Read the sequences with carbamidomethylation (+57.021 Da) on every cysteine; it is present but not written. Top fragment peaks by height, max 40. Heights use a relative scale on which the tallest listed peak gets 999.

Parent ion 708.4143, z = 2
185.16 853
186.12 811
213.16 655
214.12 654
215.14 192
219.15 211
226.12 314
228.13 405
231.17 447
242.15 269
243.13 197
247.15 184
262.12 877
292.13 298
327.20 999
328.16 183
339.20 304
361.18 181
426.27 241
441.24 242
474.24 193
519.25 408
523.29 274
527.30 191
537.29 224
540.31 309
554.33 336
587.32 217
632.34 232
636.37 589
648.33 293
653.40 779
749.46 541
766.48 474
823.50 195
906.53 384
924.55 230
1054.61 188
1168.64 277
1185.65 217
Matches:
- VLNVNLLGTFNVI (confidence 99%)
Calculated mass: 1414.8184 Da
Mass error: -3.1 ppm
Cleavages seen: 9 of 12
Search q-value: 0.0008
Cleavage: one end was not made by the enzyme
Identified fragments:
185.16 853 a2
186.12 811 internal-NV-28
213.16 655 b2
214.12 654 internal-NV
215.14 192 none
219.15 211 none
226.12 314 none
228.13 405 internal-LN
231.17 447 y2
242.15 269 none
243.13 197 none
247.15 184 none
262.12 877 internal-FN
292.13 298 none
327.20 999 b3
328.16 183 internal-NVN
339.20 304 none
361.18 181 none
426.27 241 b4
441.24 242 none
474.24 193 none
519.25 408 none
523.29 274 b5-17
527.30 191 none
537.29 224 none
540.31 309 b5
554.33 336 none
587.32 217 none
632.34 232 y6-18
636.37 589 b6-17
648.33 293 none
653.40 779 b6
749.46 541 b7-17
766.48 474 b7
823.50 195 b8
906.53 384 b9-18
924.55 230 b9
1054.61 188 none
1168.64 277 b11-17
1185.65 217 b11

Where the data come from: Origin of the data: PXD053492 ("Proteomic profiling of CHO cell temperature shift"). Sampled organism(s): Cricetulus griseus. Recorded for this sample: strain: CHO-K1 (monoclonal antibody producing); material: cells; medium: SFM-II; treatment: temperature shift to 31 °C. The sample was digested using trypsin. These are HCD spectra acquired on Orbitrap Eclipse.